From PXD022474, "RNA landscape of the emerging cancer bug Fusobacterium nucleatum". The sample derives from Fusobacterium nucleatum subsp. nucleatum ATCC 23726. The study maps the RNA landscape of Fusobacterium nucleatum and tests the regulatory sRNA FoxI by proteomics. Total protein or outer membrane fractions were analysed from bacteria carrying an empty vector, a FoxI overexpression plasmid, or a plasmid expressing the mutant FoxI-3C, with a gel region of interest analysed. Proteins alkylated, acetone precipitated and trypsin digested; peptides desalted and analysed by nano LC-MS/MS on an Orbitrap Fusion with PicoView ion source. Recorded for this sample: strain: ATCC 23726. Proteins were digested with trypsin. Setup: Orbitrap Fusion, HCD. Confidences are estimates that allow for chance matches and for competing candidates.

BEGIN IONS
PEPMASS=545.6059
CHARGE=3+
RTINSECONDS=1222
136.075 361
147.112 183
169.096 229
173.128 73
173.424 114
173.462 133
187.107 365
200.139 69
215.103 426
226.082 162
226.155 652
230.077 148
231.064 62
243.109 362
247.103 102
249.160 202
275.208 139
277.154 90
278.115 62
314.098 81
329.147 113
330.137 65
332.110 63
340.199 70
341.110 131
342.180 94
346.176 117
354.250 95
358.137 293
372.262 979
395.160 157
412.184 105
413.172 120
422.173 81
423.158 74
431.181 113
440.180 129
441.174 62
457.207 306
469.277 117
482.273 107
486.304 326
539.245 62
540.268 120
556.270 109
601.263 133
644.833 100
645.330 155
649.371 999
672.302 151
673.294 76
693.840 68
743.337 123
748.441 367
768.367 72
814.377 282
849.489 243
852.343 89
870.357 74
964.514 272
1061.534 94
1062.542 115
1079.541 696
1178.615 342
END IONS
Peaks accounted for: 136.075 -> imm(Y), 147.112 -> y1, 187.107 -> a2, 215.103 -> b2, 226.155 -> int PK, 230.077 -> int DN, 231.064 -> int DD, 243.109 -> int NQ, 275.208 -> y2, 278.115 -> int YN, 314.098 -> int DDT-H2O, 329.147 -> b3, 332.110 -> int DDT, 340.199 -> int NPK, 342.180 -> int NQV, 354.250 -> y3-H2O, 358.137 -> int DNQ, 372.262 -> y3, 431.181 -> int VDDT, 440.180 -> b4-NH3, 457.207 -> b4, 469.277 -> y4-NH3, 486.304 -> y4, 539.245 -> b5-NH3, 540.268 -> y9²⁺, 556.270 -> b5, 644.833 -> y11-H2O²⁺, 645.330 -> y11-NH3²⁺, 649.371 -> y5, 748.441 -> y6, 768.367 -> y13²⁺, 849.489 -> y7, 870.357 -> b8-NH3, 964.514 -> y8, 1061.534 -> y9-H2O, 1062.542 -> y9-H2O isotope, 1079.541 -> y9, 1178.615 -> y10
Interpretation: VDNQVDDTVYNPKK
Posterior probability: 99%
Alternative assignments: none close
Formula: C70H111N19O26
Calculated mass: 1633.7948 Da
Share of listed intensity explained: 75%
Bonds covered: 13 of 13
Organism: Fusobacterium nucleatum
Observed mass: 1633.796 Da
Residues the ladder does not order: none